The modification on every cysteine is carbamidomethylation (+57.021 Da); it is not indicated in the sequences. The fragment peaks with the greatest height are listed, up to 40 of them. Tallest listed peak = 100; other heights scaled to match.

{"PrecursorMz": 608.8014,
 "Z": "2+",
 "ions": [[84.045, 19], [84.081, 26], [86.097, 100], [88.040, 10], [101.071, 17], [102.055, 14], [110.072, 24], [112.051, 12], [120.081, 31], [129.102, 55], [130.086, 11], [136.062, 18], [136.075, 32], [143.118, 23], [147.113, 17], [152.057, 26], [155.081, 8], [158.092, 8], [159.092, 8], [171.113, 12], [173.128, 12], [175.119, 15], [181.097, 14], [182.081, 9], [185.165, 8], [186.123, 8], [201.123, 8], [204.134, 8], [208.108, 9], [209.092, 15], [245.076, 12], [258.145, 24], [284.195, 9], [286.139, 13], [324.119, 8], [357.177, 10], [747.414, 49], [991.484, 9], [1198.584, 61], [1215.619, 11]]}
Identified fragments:
y1 +R	175.119
y6	747.414
y8 +DE	991.484
y1-17	158.092
b2-18	208.108
b2-17	209.092
b3-17	324.119
a1	101.071
imm. E-18	84.045
imm. L/I	86.097
imm. D	88.040
imm. E	102.055
imm. F	120.081
Hits:
  QPDEPSFQIR	fairly high
Chemical formula: C53H81N15O18 | Intensity explained: 39% | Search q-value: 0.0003 | From protein: Ras-related protein Rab-37 (Rab37, Q9JKM7) | Location: 198-207 | Taxon: Mus musculus | Measured neutral mass: 1215.588 Da | Stretches of unproven order: Q1-P2, D3-E4, P5-I9

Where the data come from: Sample organism: Mus musculus. Sample details: strain: NOD; material: pancreatic islets. The enzyme used for digestion was trypsin. Data were collected on timsTOF. Where isotope peaks gave a fragment's charge, it was converted to its singly charged m/z.